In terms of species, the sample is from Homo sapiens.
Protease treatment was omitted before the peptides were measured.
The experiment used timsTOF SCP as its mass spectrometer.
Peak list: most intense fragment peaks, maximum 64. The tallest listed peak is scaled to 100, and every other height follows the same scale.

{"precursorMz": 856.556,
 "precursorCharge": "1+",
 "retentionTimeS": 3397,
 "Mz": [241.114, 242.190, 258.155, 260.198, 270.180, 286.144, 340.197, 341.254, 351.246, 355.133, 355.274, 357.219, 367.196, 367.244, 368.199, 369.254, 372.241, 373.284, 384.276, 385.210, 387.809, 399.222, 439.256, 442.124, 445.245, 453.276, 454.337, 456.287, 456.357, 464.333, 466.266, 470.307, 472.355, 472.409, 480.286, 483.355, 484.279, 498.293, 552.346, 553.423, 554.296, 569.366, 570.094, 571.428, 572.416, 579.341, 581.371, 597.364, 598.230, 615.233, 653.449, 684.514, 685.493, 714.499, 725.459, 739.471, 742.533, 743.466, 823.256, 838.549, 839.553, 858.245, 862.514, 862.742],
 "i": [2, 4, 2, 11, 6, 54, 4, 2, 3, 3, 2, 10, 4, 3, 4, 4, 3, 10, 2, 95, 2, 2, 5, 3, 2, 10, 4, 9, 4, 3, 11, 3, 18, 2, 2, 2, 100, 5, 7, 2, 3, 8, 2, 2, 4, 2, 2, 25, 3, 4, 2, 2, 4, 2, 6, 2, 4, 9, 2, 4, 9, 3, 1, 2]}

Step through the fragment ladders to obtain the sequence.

With m/z 856.556 and charge 1+, the precursor has a neutral mass of 855.549 Da.

y-ion ladder, read starting at the C-terminus, from H2O plus a proton (19.018):
y2 260.198: +241.180 = perhaps K + L/I (order unknown)
y3 373.284: +113.086 = L/I
y4 472.355: +99.071 = V
y5 571.428: +99.073 = V
y6 684.514: +113.086 = L/I
The whole peptide (MH+) lies 172.04 above the last y ion, matching perhaps D + G (order unknown)

b series, N-terminal end first, starting from the mass of a proton (1.007):
b? 286.144: +285.137 = perhaps E + R, or V + W (order unknown)
b? 385.210: +99.066 = V
b? 484.279: +99.069 = V
b? 597.364: +113.085 = L/I
b? 725.459: +128.095 = K
Remainder from the last b ion to MH+ minus water: 113.09 = L/I

What the steps support is [172.04 Da]LVVLKL; they leave the rest open. Any L could be I.

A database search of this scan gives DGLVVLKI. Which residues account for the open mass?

Gap 172.04 -> DG (172.048)
Calculated mass 855.543 Da; observed 855.549 Da.

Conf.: firm
Fragment assignments: y2 (260.198); y3 (373.284); y4 (472.355); y5 (571.428); y6 (684.514); b3 (286.144); b4 (385.210); b5 (484.279); b6 (597.364); b7 (725.459); y2-H2O (242.190); y3-H2O (355.274); y4-H2O (454.337); b4-H2O (367.196); b5-H2O (466.266); a4 (357.219); a5 (456.287); a6 (569.366); precursor-H2O (838.549); int GLV (270.180); int VLK (341.254); int GLVV (369.254)